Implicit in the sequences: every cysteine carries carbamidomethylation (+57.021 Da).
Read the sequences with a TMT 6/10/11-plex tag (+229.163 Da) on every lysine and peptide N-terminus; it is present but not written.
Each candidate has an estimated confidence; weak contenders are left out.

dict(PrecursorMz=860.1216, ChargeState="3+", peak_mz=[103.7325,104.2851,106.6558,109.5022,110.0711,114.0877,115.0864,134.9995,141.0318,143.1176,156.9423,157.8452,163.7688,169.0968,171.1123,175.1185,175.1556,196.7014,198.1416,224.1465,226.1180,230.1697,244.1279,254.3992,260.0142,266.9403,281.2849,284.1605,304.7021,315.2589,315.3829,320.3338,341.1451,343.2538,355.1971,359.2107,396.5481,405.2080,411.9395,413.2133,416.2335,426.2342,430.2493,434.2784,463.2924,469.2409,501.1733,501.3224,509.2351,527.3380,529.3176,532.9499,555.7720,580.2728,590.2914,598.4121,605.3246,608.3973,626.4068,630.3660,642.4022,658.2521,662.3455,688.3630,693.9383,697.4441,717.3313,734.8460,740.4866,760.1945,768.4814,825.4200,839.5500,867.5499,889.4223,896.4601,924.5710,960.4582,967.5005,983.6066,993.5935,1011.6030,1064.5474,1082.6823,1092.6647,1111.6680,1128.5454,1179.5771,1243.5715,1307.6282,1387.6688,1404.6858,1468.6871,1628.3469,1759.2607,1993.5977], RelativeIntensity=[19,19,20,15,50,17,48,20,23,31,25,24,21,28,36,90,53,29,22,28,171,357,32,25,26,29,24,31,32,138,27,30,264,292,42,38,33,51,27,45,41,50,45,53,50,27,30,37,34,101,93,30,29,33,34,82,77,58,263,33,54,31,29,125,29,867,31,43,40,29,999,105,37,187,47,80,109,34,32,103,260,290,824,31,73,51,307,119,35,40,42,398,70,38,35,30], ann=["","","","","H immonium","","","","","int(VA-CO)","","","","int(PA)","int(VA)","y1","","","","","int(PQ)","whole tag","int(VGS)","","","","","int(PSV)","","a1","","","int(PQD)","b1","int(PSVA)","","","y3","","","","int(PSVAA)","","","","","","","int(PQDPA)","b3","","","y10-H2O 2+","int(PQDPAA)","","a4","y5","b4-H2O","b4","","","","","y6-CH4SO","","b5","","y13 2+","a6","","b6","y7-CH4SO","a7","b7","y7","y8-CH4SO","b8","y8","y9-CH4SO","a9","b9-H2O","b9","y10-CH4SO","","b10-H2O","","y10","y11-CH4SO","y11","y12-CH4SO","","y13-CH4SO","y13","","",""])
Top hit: LPSVAAVGSVPQDPAAHM[Oxidation]SITER (confidence 99%)
PTMs: oxidation on M18
Monoisotopic mass: 2577.3424 Da
Precursor error: +0.2 ppm
Matched intensity: 82%
Bond coverage: 16 of 22
From protein: Lipopolysaccharide-responsive and beige-like anchor protein (Lrba, E9Q3Y4)
Species: Mus musculus
Residues the ladder does not order: P2-S3, P11-Q12, P14-A15, H17-M18, S19-I20, T21-E22

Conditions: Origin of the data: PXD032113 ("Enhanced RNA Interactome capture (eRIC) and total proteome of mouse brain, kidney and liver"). The biological source of the sample is Mus musculus. Ex vivo enhanced RNA interactome capture (eRIC) was used to define the RNA-bound proteomes of mouse brain, kidney and liver, comparing UV-crosslinked organ cryosections with non-crosslinked controls and with the total proteome input. Proteolysis was carried out with trypsin. Tandem mass spectra were obtained on Orbitrap Fusion Lumos.